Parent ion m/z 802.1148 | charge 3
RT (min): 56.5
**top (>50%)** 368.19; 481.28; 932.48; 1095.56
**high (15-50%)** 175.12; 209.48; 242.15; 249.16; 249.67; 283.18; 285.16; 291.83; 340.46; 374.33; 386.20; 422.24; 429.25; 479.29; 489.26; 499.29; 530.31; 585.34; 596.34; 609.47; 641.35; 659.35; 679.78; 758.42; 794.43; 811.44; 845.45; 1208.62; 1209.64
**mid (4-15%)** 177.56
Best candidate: (cam)-LNTIPLFVQLLYSSVENIQR (likely, 75%) or something unlisted (long shot, 25%)
Ions assigned: 175.12 [y1], 530.31 [y4], 659.35 [y5], 758.42 [y6], 845.45 [y7], 932.48 [y8], 1095.56 [y9], 1208.62 [y10], 285.16 [b2], 386.20 [b3], 499.29 [b4], 596.34 [b5], 641.35 [y5-H2O], 368.19 [b3-H2O], 481.28 [b4-H2O], 242.15 [int(QL)], 585.34 [int(PLFVQ)]

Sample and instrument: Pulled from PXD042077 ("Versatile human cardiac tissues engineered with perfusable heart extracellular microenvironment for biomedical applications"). Sample origin: Sus scrofa domesticus. Sample conditions: material: decellularized heart extracellular matrix hydrogel. Digest: trypsin. Fragmentation was carried out by HCD, with Q Exactive HF as the instrument.